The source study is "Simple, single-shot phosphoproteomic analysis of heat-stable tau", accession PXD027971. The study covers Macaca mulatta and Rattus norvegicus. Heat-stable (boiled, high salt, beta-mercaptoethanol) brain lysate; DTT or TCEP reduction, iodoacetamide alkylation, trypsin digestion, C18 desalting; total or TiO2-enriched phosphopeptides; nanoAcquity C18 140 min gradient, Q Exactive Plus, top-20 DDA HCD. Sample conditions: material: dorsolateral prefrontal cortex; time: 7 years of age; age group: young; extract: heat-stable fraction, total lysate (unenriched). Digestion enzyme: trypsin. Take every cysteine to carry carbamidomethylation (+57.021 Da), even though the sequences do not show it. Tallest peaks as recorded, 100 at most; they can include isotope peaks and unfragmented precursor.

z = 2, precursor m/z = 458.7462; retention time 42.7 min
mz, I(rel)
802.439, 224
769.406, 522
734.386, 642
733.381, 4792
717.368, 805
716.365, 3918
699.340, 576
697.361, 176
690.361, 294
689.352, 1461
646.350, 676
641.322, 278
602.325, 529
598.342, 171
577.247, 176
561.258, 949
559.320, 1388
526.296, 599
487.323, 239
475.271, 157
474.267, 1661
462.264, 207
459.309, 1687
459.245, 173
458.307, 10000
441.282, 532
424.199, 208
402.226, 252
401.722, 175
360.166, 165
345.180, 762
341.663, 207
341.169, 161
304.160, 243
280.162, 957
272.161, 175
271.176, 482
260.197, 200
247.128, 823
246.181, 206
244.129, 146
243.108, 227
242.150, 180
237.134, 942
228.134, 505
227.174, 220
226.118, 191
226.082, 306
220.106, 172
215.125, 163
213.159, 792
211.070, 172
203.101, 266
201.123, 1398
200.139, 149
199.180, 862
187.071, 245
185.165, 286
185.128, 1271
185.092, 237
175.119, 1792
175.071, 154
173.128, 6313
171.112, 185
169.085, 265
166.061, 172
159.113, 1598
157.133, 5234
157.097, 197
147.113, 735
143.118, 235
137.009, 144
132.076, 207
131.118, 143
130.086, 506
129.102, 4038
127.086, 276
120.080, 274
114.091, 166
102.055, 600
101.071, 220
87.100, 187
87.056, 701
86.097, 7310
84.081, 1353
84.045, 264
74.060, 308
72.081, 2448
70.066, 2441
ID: SINQGLER, probable
Formula: C37H65N13O14
Calculated monoisotopic mass: 915.4774 Da
Precursor mass error: +0.5 ppm
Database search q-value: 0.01
Residues the ladder does not order: S1-I2, G5-L6
Explained peaks:
  84.045 immonium E-H2O
  86.097 immonium L/I
  87.056 immonium N
  87.100 immonium L/I M+1
  101.071 immonium Q
  102.055 immonium E
  173.128 a2
  175.119 y1
  201.123 b2
  304.160 y2
  474.267 y4
  475.271 y4 M+1
  602.325 y5
  699.340 y6-NH3
  716.365 y6
  717.368 y6 M+1
Likely also present: AISSPTVSR (2+), giving b2 185.128, b3 272.161, y4 462.264, y5 559.320, y6 646.350, y7 733.381